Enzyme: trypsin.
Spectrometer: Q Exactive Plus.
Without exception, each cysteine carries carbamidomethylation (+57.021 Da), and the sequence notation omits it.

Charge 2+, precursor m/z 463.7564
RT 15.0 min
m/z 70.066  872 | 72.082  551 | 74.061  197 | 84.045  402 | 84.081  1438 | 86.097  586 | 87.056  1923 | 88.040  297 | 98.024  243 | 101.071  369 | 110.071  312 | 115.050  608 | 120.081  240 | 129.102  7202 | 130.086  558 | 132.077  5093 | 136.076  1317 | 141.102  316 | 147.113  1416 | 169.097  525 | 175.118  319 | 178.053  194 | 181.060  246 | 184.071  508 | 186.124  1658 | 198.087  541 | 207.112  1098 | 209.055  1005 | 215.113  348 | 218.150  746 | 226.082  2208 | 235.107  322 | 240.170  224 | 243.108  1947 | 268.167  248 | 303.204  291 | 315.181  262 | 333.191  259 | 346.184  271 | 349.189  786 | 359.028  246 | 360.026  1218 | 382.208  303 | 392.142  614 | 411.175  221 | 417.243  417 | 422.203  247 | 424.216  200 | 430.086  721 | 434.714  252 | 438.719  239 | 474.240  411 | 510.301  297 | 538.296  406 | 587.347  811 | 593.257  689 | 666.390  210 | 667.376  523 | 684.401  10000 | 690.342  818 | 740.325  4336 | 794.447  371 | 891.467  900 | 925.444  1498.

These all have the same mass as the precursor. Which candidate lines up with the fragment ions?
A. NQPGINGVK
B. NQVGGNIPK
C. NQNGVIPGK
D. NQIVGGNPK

(A)
Matched ions (b and y): 6 for A, 3 for B, 3 for C and 3 for D.

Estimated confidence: 99%
Fragment annotation:
y7+ 684.401
y1-H2O+ 129.102
b2-NH3+ 226.082
b2+ 243.108
a1+ 87.056
imm(K-NH3) 84.081
y1+ 147.113
imm(P) 70.066
y6+ 587.347
imm(L/I) 86.097
y1-NH3+ 130.086
imm(V) 72.082
y7-NH3+ 667.376
y4+ 417.243
int PGINGV 538.296
imm(Q-NH3) 84.045
imm(Q) 101.071
a2+ 215.113
int PGIN 382.208
y3+ 303.204
int PGI 268.167